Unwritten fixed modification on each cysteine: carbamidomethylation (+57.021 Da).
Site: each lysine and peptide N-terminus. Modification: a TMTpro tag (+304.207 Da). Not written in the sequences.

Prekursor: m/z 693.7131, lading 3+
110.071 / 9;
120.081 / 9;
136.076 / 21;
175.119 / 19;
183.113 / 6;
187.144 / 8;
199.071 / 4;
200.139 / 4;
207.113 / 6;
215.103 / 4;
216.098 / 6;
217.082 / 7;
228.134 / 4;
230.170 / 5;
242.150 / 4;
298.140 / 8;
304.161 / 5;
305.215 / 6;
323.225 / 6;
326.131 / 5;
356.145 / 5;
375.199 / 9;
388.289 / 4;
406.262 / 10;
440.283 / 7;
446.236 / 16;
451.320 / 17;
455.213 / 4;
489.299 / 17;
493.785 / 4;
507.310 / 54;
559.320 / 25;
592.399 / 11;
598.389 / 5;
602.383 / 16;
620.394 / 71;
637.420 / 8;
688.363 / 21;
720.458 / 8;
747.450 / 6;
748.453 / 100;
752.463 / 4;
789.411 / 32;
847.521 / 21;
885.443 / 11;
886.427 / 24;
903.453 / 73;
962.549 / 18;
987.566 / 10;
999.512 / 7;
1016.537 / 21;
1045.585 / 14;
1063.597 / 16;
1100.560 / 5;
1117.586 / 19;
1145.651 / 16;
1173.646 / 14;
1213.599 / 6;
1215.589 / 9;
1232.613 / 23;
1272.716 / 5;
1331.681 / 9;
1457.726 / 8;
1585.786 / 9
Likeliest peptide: TTLQVDTLNTELAAER
Estimated confidence: confident, 99%
Modified residues: only the fixed ones
Monoisotopic mass: 2078.1180 Da
Precursor mass error: -0.3 ppm
Cleavages seen: 15 of 15
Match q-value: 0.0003
Protein: Myosin-10 (Myh10, Q9JLT0)
Species: Rattus norvegicus
Residues whose order the peaks leave open: none
Fragment matches:
175.12 → y1
199.07 → internal DT-18
200.14 → internal QV-28
215.10 → internal VD
216.10 → internal NT
217.08 → internal DT
228.13 → internal QV
242.15 → internal LQ
304.16 → y2
305.22 → tag ion
375.20 → y3
406.26 → b1
446.24 → y4
489.30 → b2-18
507.31 → b2
559.32 → y5
592.40 → a3
602.38 → b3-18
620.39 → b3
688.36 → y6
720.46 → a4
748.45 → b4
789.41 → y7
847.52 → b5
885.44 → y8-18
886.43 → y8-17
903.45 → y8
962.55 → b6
999.51 → y9-17
1016.54 → y9
1045.59 → b7-18
1063.60 → b7
1100.56 → y10-17
1117.59 → y10
1215.59 → y11-17
1232.61 → y11
1272.72 → b9-18
1331.68 → y12

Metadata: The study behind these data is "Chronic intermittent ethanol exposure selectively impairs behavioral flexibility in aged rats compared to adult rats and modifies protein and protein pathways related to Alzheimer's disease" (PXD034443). organism=Rattus norvegicus. Sample conditions: material: hippocampus; time: young adult (8 weeks old at start); tmt mix: ethanol gavage and water gavage rats; fraction: 19. The protease here was trypsin. The mass spectrometer was Q Exactive HF.